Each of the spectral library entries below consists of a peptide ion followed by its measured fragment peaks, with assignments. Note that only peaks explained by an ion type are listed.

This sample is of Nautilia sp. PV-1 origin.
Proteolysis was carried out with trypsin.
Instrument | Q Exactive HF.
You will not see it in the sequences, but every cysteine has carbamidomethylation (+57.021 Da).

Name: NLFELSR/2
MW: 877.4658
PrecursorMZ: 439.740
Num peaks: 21
120.081 12 imm(F)
158.092 3 y1-NH3
175.119 14 y1
183.113 17 internal-LS-H2O
200.139 80 a2
201.123 3 internal-LS
228.134 10 b2
245.124 5 y2-NH3
249.123 4 internal-FE-CO
262.151 5 y2
277.118 8 internal-FE
358.209 4 y3-NH3
375.204 5 b3
375.235 22 y3
390.202 2 internal-LFE
486.267 8 y4-H2O
504.277 39 y4
633.335 4 y5-H2O
634.321 4 y5-NH3
651.346 100 y5
764.432 5 y6
Probability correct: 0.99